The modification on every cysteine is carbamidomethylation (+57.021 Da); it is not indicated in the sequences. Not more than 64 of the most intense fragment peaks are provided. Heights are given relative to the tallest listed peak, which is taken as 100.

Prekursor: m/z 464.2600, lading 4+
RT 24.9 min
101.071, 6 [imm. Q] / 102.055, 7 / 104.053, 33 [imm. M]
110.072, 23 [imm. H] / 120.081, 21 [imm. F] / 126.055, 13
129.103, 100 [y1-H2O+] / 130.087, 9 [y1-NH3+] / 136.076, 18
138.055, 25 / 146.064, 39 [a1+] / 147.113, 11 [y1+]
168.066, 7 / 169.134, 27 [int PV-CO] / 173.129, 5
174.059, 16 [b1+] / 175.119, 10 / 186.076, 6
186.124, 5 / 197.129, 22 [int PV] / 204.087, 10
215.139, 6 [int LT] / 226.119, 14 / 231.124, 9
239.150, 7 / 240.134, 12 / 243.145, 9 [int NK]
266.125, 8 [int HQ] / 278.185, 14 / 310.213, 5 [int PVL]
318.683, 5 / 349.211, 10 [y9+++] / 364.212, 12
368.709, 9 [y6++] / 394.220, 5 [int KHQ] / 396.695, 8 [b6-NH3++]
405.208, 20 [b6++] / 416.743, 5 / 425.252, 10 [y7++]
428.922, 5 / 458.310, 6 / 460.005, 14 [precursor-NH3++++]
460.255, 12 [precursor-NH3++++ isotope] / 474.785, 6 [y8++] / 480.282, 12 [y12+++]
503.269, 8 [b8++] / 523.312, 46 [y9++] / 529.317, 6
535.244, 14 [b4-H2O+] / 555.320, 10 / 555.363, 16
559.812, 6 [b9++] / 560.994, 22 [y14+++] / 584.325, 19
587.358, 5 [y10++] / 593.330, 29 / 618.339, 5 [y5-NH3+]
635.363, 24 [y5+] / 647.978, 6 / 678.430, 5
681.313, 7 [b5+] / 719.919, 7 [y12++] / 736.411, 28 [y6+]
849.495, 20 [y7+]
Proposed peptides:
* [+42.0106]-MNKHQKPVLTGQRFK | 99%
Chemical formula: C82H136N26O21S
Calculated monoisotopic mass: 1853.0094 Da
Precursor error: +0.8 ppm
Protein: eIF5-mimic protein 1 (BZW2, Q9Y6E2)
Taxon: Homo sapiens
Measured neutral mass: 1853.011 Da

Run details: Sample species: Homo sapiens. Sample details: strain: K562; material: cytoplasmic fraction; extract: total protein; method: nanoLC-MS/MS Q Exactive Plus, data-dependent; fraction: unfractionated. The sample was digested using trypsin. The method of fragmentation was HCD.